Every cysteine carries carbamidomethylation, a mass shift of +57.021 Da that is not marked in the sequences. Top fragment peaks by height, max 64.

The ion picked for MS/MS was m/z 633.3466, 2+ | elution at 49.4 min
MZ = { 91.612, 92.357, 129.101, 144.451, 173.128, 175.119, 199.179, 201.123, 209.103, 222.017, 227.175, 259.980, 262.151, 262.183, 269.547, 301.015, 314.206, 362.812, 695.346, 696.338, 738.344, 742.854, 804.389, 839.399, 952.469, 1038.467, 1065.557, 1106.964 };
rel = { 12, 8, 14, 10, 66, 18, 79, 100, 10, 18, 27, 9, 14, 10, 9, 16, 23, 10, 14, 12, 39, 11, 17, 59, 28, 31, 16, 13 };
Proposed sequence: TVLITGGTGSFGR
Confidence in the match: 0.90
Modifications: none
Chemical formula: C55H92N16O18
Monoisotopic mass: 1264.6776 Da
Precursor mass error: +0.9 ppm
Cleavages seen: 5 of 12
From protein: UDP-glucose 4-epimerase (capD, A0A0K2GG11)
Protein positions: 9-21
Organism: Nitrospira moscoviensis
Neutral mass: 1264.679 Da
Order not fixed by the main ion series: T1-V2, G6-G12
Assigned peaks:
173.128: a2
175.119: y1
199.179: internal LI-CO
201.123: b2
227.175: internal LI
314.206: b3
738.344: y8
839.399: y9
952.469: y10
1065.557: y11

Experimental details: The biological source of the sample is Nitrospira moscoviensis. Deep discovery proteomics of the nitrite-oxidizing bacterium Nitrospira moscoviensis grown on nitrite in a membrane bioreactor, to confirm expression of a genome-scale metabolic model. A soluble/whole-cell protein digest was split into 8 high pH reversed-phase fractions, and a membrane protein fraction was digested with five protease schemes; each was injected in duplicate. Experimental condition: run type: fraction series; strain: M-1; genome: NZ_CP011801.1; material: cells; medium: NOB mineral salts medium with nitrite; setting: membrane bioreactor, steady state; extract: soluble protein fraction, high pH reversed-phase fractionated; fraction: high pH fraction 7. Proteins were cut into peptides with trypsin. The measurements were made on Q Exactive.